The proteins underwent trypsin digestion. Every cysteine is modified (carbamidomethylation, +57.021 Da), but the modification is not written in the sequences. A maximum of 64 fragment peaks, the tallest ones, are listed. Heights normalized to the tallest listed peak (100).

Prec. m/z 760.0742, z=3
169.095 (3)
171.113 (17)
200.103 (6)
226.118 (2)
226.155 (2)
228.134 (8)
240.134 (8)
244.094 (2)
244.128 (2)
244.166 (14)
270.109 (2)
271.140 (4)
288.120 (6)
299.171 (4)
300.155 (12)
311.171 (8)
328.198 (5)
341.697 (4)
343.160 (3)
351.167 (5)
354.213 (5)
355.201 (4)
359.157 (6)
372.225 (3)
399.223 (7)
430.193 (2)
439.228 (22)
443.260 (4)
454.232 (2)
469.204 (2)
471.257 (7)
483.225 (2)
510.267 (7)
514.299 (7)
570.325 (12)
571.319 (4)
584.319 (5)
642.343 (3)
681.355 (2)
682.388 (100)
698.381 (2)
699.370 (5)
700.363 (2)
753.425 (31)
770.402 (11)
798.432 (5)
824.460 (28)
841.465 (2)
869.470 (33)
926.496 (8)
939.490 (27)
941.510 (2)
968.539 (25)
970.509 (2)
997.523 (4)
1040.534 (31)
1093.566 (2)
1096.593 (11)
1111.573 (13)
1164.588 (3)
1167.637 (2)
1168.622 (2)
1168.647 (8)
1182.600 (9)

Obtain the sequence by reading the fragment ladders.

Given a precursor m/z of 760.0742 and a charge of 3+, the neutral mass equals 2277.201 Da.

Reading from the C-terminal end, the y series starts at water plus a proton (19.018):
y2 244.166: +225.148 = a gap that fits K + P (order open)
y3 372.225: +128.059 = Q
y4 443.260: +71.035 = A
y5 514.299: +71.039 = A
y7 682.388: +168.089 = a gap that fits A + P (order open)
y8 753.425: +71.037 = A
y9 824.460: +71.035 = A
y10 939.490: +115.030 = D
y11 1040.534: +101.044 = T
y12 1111.573: +71.039 = A
y13 1182.600: +71.027 = A
MH+ - last y ion: 1095.61 = a stretch that the mass alone does not identify

Series: b; read from: N-terminus; start: a proton (1.007):
b2 171.113: +170.106 = a gap that fits A + V, or G + L/I (order open)
b3 300.155: +129.042 = E
b4 399.223: +99.068 = V
b6 642.343: +243.120 = a gap that fits D + K, or G + W, or R + S (order open)
b7 770.402: +128.059 = Q
b8 869.470: +99.068 = V
b9 968.539: +99.069 = V
b10 1096.593: +128.054 = Q
b11 1167.637: +71.044 = A

So far the sequence reads {170.106}EV{243.120}QVVQAATDAA{168.089}AAQ{225.148}, with masses in place of the unread parts.

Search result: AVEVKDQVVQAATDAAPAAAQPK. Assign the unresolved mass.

170.106 = AV (calculated 170.106)
243.120 = KD (calculated 243.122)
168.089 = PA (calculated 168.090)
225.148 = PK (calculated 225.148)
Its calculated mass is 2277.196 Da, and the precursor gives 2277.201.

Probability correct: 0.99
Fragment annotation:
int AP: 169.095
b2: 171.113
int QA: 200.103
int QP: 226.118
y2-H2O: 226.155
int QV: 228.134
int AAP: 240.134
int DQ: 244.094
int KD: 244.128
y2: 244.166
int ATD-H2O: 270.109
int QAA: 271.140
int ATD: 288.120
int VQA: 299.171
b3: 300.155
int AAPA: 311.171
y7²⁺: 341.697
int DQV: 343.160
y3-H2O: 354.213
y3-NH3: 355.201
int AATD: 359.157
y3: 372.225
b4: 399.223
int PAAAQ: 439.228
y4: 443.260
int VKDQ: 471.257
y5: 514.299
b11²⁺: 584.319
b6: 642.343
y7: 682.388
y8: 753.425
b7: 770.402
y9: 824.460
b8: 869.470
y10: 939.490
b9: 968.539
y11: 1040.534
y12-H2O: 1093.566
b10: 1096.593
y12: 1111.573
y13-H2O: 1164.588
b11: 1167.637
y13: 1182.600